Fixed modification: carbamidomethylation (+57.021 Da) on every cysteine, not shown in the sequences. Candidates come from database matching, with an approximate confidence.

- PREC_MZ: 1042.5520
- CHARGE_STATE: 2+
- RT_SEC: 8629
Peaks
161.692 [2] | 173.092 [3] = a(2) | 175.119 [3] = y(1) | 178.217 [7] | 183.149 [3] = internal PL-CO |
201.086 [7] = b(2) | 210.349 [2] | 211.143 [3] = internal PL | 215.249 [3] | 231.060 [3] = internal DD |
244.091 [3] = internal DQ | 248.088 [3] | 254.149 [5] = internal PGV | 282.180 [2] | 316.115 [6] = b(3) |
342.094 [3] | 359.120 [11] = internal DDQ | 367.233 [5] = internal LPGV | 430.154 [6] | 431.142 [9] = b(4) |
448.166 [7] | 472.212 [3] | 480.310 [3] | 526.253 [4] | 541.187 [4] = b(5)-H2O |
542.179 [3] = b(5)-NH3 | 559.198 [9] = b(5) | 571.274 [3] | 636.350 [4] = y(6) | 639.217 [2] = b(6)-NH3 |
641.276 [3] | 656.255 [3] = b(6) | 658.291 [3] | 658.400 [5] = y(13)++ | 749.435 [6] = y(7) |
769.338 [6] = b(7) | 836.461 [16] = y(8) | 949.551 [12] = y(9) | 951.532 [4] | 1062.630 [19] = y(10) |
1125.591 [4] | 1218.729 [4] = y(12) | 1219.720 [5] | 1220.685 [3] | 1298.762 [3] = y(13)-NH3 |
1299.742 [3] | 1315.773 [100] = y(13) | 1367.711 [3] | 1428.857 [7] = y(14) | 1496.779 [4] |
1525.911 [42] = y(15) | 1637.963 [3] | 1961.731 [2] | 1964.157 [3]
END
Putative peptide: AEDDQPLPGVLLSLSGGLFR - almost certain, 99%
Mods: none
Chemical formula: C93H150N24O30
Calculated mass: 2083.0950 Da
Mass error: -2.6 ppm
Share of listed intensity explained: 78%
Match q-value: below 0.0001
Observed mass: 2083.089 Da
Residues whose order the peaks leave open: A1-E2, G9-V10, S15-F19

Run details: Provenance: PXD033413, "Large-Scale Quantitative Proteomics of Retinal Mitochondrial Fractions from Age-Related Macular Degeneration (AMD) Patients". Species: Homo sapiens. Sample details: material: retinal pigment epithelium, organelle-enriched fraction; clinical group: no AMD (Minnesota Grading System stage 1). Protease for the digest: trypsin. These spectra were measured on Orbitrap Fusion Lumos.